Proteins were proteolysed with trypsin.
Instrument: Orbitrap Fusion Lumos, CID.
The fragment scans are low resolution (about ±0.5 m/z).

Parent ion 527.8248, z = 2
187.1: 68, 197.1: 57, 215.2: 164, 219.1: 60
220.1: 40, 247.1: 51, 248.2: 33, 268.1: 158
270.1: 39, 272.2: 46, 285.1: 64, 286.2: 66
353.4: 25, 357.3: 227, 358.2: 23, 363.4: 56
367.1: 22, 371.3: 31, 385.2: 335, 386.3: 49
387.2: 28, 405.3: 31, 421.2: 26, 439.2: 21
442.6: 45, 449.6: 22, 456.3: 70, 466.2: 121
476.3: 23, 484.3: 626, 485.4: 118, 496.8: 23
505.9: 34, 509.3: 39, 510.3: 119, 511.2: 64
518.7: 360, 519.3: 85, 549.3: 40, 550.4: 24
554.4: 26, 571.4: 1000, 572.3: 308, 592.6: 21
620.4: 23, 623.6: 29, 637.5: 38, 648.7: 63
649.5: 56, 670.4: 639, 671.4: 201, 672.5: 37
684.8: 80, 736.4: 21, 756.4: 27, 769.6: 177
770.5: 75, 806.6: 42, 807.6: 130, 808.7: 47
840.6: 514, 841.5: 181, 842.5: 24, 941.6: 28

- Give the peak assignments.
  571.4: y4, 670.4: y5 +V, 769.6: y6 +V, 840.6: y7 +A, 941.6: y8 +T, 215.2: b2 +LT, 286.2: b3 +A, 385.2: b4 +V, 484.3: b5 +V, 554.4: y4-NH3, 197.1: b2-H2O, 268.1: b3-H2O, 466.2: b5-H2O, 187.1: a2, 357.3: a4, 518.7: precursor-H2O(2+), 386.3: b4+i, 485.4: b5+i, 572.3: y4+i, 671.4: y5+i, 770.5: y6+i, 841.5: y7+i

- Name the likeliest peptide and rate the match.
  LTAVVPIWR
Reliability: 0.99
Could also be: none